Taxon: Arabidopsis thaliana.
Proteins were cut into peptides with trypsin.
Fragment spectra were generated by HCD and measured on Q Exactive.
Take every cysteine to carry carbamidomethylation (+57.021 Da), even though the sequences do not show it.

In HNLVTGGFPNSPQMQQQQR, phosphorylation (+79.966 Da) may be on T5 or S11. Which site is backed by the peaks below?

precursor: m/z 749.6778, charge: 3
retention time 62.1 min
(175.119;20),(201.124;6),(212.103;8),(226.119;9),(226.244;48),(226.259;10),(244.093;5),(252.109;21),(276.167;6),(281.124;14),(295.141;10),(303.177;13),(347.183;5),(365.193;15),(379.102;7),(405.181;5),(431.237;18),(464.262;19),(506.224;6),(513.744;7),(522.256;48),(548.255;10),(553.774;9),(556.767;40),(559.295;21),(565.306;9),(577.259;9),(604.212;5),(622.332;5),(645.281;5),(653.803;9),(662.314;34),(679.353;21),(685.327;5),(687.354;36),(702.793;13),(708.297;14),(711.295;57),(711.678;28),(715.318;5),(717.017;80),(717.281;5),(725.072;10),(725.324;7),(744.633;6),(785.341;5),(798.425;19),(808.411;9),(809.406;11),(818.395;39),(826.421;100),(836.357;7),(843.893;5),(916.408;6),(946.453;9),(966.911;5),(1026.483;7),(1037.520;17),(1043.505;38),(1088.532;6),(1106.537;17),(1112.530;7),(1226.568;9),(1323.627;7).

b7 at 679.353, b8 at 826.421 and b10 at 1037.520 can be matched with the modification on S11, but not with it on T5. Position of the modification: S11. Written out: HNLVTGGFPNS(+79.97)PQMQQQQR.

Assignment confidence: 99%
Fragment annotation: [(826.421, "b8"), (717.017, "p-98^3"), (522.256, "y8^2"), (556.767, "y9-98^2"), (818.395, "y6"), (1043.505, "y8"), (687.354, "y5"), (679.353, "b7"), (252.109, "b2"), (559.295, "y4"), (175.119, "y1"), (798.425, "a8"), (464.262, "b4"), (431.237, "y3"), (1037.520, "b10"), (1106.537, "b11-98"), (365.193, "b3"), (702.793, "y11-17^2"), (303.177, "y2"), (808.411, "b8-18"), (565.306, "b5"), (1226.568, "y10-98"), (946.453, "y7"), (226.119, "internal PQ"), (553.774, "b11-98^2"), (212.103, "internal PN"), (1323.627, "y11-98"), (1026.483, "y8-17"), (836.357, "b15-17^2"), (1112.530, "y9-98"), (379.102, "internal PNS(+79.97)"), (513.744, "y8-17^2"), (201.124, "internal VT"), (715.318, "b13^2"), (622.332, "b6"), (347.183, "b3-18"), (604.212, "internal PNS(+79.97)PQ")]